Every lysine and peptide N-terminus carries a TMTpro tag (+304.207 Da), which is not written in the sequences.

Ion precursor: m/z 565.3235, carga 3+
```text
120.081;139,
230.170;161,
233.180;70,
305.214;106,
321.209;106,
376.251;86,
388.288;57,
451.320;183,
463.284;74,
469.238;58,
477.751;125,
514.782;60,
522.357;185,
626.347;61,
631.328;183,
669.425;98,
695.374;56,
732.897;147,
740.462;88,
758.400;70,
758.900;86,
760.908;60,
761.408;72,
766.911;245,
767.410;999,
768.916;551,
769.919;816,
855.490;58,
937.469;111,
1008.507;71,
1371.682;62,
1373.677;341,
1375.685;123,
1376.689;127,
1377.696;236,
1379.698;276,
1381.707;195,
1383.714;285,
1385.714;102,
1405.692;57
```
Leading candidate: ASYGRDAFAK
Match confidence: firm, 99%
PTMs: only the fixed ones; Theoretical neutral mass: 1692.9444 Da; Mass error: +2.5 ppm; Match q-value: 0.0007; Protein match: Unconventional myosin-Id (MYO1D, O94832); Location: 336-345; Order taken from the database: G4-R5
What each peak is:
  120.081 immonium F
  305.214 tag ion
  376.251 b1
  451.320 y1
  463.284 b2
  469.238 b6-NH3²⁺
  477.751 b6²⁺
  522.357 y2
  626.347 b3
  669.425 y3
  740.462 y4
  855.490 y5
  937.469 b6-NH3
  1008.507 b7-NH3

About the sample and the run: The sample material stems from Homo sapiens. Conditions of this sample: strain: SK-MEL-28; material: melanoma cells. For digestion, trypsin was used. For these measurements the instrument was Orbitrap Exploris 480 and fragmentation was done by HCD.